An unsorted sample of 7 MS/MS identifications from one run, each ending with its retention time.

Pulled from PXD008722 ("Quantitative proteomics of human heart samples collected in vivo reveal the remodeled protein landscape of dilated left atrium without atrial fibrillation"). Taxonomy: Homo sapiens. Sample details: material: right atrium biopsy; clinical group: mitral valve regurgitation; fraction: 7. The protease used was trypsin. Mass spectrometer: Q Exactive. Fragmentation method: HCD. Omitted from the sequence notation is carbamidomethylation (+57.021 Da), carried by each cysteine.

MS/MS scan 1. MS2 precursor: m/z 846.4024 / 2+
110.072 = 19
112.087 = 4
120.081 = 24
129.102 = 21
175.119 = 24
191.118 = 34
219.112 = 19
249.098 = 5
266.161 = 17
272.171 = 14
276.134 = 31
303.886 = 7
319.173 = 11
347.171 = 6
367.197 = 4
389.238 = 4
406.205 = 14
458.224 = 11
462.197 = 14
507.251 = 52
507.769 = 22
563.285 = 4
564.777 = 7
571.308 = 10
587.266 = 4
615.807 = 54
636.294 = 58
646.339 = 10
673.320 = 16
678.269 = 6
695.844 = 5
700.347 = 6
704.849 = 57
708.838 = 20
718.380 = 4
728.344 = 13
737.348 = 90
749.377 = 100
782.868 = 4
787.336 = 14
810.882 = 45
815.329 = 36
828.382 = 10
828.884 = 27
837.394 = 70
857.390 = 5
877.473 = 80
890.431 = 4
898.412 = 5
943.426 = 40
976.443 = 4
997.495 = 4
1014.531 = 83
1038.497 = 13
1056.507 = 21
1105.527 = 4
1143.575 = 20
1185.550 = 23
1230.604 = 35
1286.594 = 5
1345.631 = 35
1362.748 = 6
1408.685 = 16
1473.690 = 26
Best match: AFGADSEHKLETSSGR
Posterior probability: 99%
Also possible: none found
Assignments: immonium H = 110.072, immonium R-NH3 = 112.087, immonium F = 120.081, y1 = 175.119, a2 = 191.118, b2 = 219.112, internal HK = 266.161, b3 = 276.134, y3 = 319.173, b4 = 347.171, y4 = 406.205, b5 = 462.197, y5 = 507.251, y9²⁺ = 507.769, y10-H2O²⁺ = 563.285, y11²⁺ = 615.807, y6 = 636.294, y12²⁺ = 673.320, b7 = 678.269, y13²⁺ = 708.838, y14-H2O²⁺ = 728.344, y14²⁺ = 737.348, y7 = 749.377, a8 = 787.336, y15²⁺ = 810.882, b8 = 815.329, p-H2O²⁺ = 837.394, y8 = 877.473, b9 = 943.426, y9 = 1014.531, b10-H2O = 1038.497, b10 = 1056.507, y10 = 1143.575, b11 = 1185.550, y11 = 1230.604, b12 = 1286.594, y12 = 1345.631, y14 = 1473.690
RT (min): 17.3

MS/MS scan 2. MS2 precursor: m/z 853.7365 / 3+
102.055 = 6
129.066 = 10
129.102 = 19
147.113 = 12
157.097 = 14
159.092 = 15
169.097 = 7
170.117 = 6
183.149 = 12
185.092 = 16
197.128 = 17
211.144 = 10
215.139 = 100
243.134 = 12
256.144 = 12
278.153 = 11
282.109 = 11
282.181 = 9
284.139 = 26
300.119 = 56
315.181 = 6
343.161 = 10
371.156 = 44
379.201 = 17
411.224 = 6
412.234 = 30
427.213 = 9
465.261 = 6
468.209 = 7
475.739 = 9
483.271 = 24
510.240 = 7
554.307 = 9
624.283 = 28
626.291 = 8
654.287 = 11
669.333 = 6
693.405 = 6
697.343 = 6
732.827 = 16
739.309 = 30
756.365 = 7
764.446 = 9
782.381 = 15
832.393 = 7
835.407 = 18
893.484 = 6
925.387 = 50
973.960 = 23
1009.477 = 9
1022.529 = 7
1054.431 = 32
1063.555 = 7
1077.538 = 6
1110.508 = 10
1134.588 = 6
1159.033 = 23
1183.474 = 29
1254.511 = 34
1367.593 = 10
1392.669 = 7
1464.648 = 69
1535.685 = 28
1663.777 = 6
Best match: EIPSDAPWKAPLAEEWDNMTMK
Posterior probability: 99%
Also possible: none found
Assignments: a1 = 102.055, y1-H2O = 129.102, y1 = 147.113, internal PS-CO = 157.097, immonium W = 159.092, internal AP = 169.097, internal IP-CO = 183.149, internal PS = 185.092, internal IP = 211.144, a2 = 215.139, b2 = 243.134, internal PW-CO = 256.144, y2 = 278.153, internal PSD-H2O = 282.109, internal APL = 282.181, internal PW = 284.139, internal PSD = 300.119, internal WK = 315.181, internal PSDA = 371.156, y3 = 379.201, internal PLAE = 411.224, internal PWK = 412.234, b4 = 427.213, internal PSDAP = 468.209, internal APWK = 483.271, y4 = 510.240, y5 = 624.283, internal PSDAPW = 654.287, internal PWKAPL = 693.405, y12²⁺ = 732.827, y6 = 739.309, y14²⁺ = 832.393, y7 = 925.387, y16²⁺ = 973.960, y17²⁺ = 1009.477, y8 = 1054.431, b10-H2O = 1077.538, y19²⁺ = 1110.508, y20²⁺ = 1159.033, y9 = 1183.474, y10 = 1254.511, y11 = 1367.593, y12 = 1464.648, y13 = 1535.685, y14 = 1663.777
RT (min): 54.0

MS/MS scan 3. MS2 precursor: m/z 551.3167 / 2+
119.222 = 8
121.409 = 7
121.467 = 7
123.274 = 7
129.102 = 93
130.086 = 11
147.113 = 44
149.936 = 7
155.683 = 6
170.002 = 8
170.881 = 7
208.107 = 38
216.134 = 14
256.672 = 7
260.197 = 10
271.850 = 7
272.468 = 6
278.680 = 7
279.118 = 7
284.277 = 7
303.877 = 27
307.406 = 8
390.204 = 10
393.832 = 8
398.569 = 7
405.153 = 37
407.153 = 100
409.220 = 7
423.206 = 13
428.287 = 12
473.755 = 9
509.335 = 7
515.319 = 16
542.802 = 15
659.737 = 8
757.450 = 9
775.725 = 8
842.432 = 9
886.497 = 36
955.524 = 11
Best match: SKENKSPAIK
Posterior probability: 99%
Also possible: none found
Assignments: y1-H2O = 129.102, y1-NH3 = 130.086, y1 = 147.113, b2 = 216.134, y2 = 260.197, y4 = 428.287, y5 = 515.319, p-NH3²⁺ = 542.802, y7 = 757.450, b8 = 842.432, y8 = 886.497, b9 = 955.524
RT (min): 1.5

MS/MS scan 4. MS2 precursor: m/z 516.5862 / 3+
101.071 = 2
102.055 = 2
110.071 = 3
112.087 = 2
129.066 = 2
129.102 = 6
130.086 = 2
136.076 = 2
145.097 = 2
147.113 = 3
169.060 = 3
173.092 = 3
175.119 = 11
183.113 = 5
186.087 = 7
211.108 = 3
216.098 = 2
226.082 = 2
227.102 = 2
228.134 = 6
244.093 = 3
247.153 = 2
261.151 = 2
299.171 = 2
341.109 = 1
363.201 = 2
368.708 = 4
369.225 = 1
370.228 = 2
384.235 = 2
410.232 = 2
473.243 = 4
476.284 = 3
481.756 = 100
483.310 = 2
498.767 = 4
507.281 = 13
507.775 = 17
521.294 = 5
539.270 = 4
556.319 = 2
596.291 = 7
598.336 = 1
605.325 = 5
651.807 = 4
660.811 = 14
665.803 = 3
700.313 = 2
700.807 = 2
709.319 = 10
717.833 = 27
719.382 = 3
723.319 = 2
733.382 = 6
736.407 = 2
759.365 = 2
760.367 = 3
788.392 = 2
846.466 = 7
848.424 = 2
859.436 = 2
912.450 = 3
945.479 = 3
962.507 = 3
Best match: INENDPEYIRER
Posterior probability: 99%
Also possible: none found
Assignments: immonium E = 102.055, immonium R-NH3 = 112.087, immonium Y = 136.076, y1 = 175.119, b2-NH3 = 211.108, internal NE-CO = 216.098, internal NE-H2O = 226.082, internal PE = 227.102, b2 = 228.134, internal NE = 244.093, y5²⁺ = 368.708, y7-NH3²⁺ = 473.243, y7²⁺ = 481.756, y8²⁺ = 539.270, y4-NH3 = 556.319, y9²⁺ = 596.291, y10-H2O²⁺ = 651.807, y10²⁺ = 660.811, y11-NH3²⁺ = 709.319, y11²⁺ = 717.833, y5-NH3 = 719.382, y5 = 736.407, internal PEYIRE = 788.392, y6-NH3 = 848.424, y7-NH3 = 945.479, y7 = 962.507
RT (min): 20.8

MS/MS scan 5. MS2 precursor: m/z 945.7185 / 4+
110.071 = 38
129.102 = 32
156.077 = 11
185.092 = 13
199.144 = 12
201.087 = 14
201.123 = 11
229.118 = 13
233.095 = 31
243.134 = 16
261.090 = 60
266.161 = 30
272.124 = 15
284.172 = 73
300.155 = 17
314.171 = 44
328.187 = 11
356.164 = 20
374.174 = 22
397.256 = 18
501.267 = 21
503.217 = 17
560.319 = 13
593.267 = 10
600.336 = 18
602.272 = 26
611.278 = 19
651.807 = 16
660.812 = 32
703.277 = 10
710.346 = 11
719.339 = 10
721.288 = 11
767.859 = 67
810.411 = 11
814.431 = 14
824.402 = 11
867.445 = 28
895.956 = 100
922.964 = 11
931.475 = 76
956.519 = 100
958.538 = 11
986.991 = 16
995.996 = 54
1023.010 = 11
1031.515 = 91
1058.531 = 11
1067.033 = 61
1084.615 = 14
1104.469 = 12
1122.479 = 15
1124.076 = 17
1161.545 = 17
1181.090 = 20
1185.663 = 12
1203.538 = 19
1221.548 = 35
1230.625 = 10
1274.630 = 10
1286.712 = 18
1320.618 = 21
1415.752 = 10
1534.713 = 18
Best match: EMIESMKEGSVVVDLAAEAGGNFETTKPGELYIHK
Posterior probability: 99%
Also possible: none found
Assignments: immonium H = 110.071, y1-H2O = 129.102, internal VV = 199.144, internal AE = 201.087, internal DL-CO = 201.123, internal DL = 229.118, a2 = 233.095, internal IE = 243.134, b2 = 261.090, y2-H2O = 266.161, internal AAE = 272.124, y2 = 284.172, internal DLA = 300.155, internal VVD = 314.171, internal VDL = 328.187, b3-H2O = 356.164, b3 = 374.174, y3 = 397.256, b4 = 503.217, y4 = 560.319, b11-H2O²⁺ = 602.272, b11²⁺ = 611.278, b12-H2O²⁺ = 651.807, b12²⁺ = 660.812, b6-H2O = 703.277, b13²⁺ = 710.346, b6 = 721.288, b14²⁺ = 767.859, b15²⁺ = 824.402, y15²⁺ = 867.445, y16²⁺ = 895.956, y17-NH3²⁺ = 922.964, y17²⁺ = 931.475, y8 = 956.519, y18-H2O²⁺ = 986.991, y18²⁺ = 995.996, y19-NH3²⁺ = 1023.010, y19²⁺ = 1031.515, y20²⁺ = 1067.033, y9 = 1084.615, b10-H2O = 1104.469, b10 = 1122.479, y22²⁺ = 1181.090, y10 = 1185.663, b11-H2O = 1203.538, b11 = 1221.548, y23²⁺ = 1230.625, y11 = 1286.712, b12 = 1320.618, y12 = 1415.752, b14 = 1534.713
RT (min): 53.4

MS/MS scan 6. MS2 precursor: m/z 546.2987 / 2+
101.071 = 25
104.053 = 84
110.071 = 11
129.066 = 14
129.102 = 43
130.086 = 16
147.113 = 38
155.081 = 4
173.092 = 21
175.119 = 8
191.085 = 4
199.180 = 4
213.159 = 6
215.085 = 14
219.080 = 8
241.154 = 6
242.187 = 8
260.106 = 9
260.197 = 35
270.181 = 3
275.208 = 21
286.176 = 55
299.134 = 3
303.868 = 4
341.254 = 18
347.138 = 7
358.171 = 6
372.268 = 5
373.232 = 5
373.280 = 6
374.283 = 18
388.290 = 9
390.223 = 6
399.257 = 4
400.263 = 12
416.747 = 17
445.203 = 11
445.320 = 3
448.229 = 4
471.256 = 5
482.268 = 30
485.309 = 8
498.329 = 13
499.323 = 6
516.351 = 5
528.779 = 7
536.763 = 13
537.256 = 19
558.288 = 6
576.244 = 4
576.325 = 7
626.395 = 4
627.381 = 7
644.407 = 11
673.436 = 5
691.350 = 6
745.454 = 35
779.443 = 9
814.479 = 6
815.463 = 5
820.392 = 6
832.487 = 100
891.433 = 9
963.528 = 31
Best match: GAMSTQQIKK
Posterior probability: 99%
Also possible: none found
Assignments: a2 = 101.071, immonium M = 104.053, b2 = 129.066, y1-H2O = 129.102, y1-NH3 = 130.086, y1 = 147.113, internal MS-CO = 191.085, internal MS = 219.080, internal IK = 242.187, b3 = 260.106, y2 = 275.208, b4 = 347.138, internal TQQ = 358.171, y6²⁺ = 373.232, y3 = 388.290, y7²⁺ = 416.747, internal STQQ = 445.203, internal TQQI = 471.256, y8²⁺ = 482.268, y4-NH3 = 499.323, y4 = 516.351, b6 = 576.244, y5-NH3 = 627.381, y5 = 644.407, y6 = 745.454, y7-H2O = 814.479, y7-NH3 = 815.463, y7 = 832.487, y8 = 963.528
RT (min): 9.4

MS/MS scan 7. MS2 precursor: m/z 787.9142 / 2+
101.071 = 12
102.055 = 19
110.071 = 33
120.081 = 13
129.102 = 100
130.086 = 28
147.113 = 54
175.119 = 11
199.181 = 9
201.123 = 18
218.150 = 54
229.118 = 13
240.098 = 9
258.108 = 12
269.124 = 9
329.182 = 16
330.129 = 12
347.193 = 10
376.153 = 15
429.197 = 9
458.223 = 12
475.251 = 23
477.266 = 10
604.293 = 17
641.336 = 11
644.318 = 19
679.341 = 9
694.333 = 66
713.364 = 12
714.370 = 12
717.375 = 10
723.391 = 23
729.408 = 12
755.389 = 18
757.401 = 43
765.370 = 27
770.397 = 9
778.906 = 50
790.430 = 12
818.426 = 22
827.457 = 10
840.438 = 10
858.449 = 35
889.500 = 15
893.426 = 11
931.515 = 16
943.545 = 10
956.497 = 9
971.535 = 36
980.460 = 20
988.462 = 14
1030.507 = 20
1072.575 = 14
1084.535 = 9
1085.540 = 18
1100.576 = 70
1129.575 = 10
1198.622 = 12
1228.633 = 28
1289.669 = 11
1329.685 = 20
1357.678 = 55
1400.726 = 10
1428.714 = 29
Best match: ERNMLLTLEQEAK
Posterior probability: 99%
Also possible: none found
Assignments: immonium Q = 101.071, a1 = 102.055, y1-H2O = 129.102, y1-NH3 = 130.086, y1 = 147.113, y2-NH3 = 201.123, y2 = 218.150, internal EQ-H2O = 240.098, internal EQ = 258.108, b2-NH3 = 269.124, y3-H2O = 329.182, y3 = 347.193, y4-NH3 = 458.223, y4 = 475.251, b8-H2O²⁺ = 477.266, y5 = 604.293, b5 = 644.318, b11²⁺ = 679.341, y6 = 717.375, y12²⁺ = 723.391, a6 = 729.408, b6 = 757.401, p-H2O²⁺ = 778.906, y7 = 818.426, b7-H2O = 840.438, b7 = 858.449, y8 = 931.515, a8 = 943.545, b8 = 971.535, a9 = 1072.575, b9 = 1100.576, b10 = 1228.633, y11 = 1289.669, a11 = 1329.685, b11 = 1357.678, a12 = 1400.726, b12 = 1428.714
RT (min): 43.6